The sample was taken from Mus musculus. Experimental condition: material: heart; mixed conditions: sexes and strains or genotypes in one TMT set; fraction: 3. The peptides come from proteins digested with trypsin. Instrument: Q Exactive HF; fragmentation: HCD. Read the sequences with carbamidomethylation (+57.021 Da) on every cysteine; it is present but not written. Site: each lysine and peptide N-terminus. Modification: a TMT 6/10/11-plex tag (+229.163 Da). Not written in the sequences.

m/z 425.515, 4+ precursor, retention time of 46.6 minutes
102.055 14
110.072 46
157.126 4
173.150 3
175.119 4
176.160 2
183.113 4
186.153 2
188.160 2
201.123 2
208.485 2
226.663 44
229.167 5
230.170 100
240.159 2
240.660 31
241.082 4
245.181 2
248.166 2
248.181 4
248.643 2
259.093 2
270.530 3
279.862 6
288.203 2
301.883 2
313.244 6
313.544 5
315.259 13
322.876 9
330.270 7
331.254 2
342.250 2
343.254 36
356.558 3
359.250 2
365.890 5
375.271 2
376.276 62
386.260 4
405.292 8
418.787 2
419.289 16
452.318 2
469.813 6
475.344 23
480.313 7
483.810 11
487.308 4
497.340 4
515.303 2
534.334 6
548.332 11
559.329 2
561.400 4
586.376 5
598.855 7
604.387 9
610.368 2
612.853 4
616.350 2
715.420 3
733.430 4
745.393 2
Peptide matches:
1. LHKEEEVK | confident, 99%
Chemical formula: C68[13C]12H134N15[15N]3O21
Explained intensity: 73%
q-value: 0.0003
Protein: Isoleucine--tRNA ligase, cytoplasmic (Iars1, Q8BU30)
Protein positions: 670-677
Protein's organism: Mus musculus
Observed mass: 1698.031 Da
Identified fragments: y1 +K 376.28 | y2 +V 475.34 | y3 +E 604.39 | y4 +E 733.43 | y6++ +KE 610.37 | b1 +L 343.25 | b2 +H 480.31 | b2++ 240.66 | b3++ +K 419.29 | b3+++ 279.86 | b4++ +E 483.81 | b4+++ 322.88 | b5++ +E 548.33 | b5+++ 365.89 | b6++ +E 612.85 | y1-NH3 359.25 | y3-H2O 586.38 | y4-H2O 715.42 | a1 315.26 | a2 452.32 | internal-EE-H2O 241.08 | internal-EE 259.09 | internal-KE 487.31 | internal-KEE 616.35 | internal-KEEE 745.39 | imm(E) 102.06 | imm(H) 110.07 | cleaved tag 230.17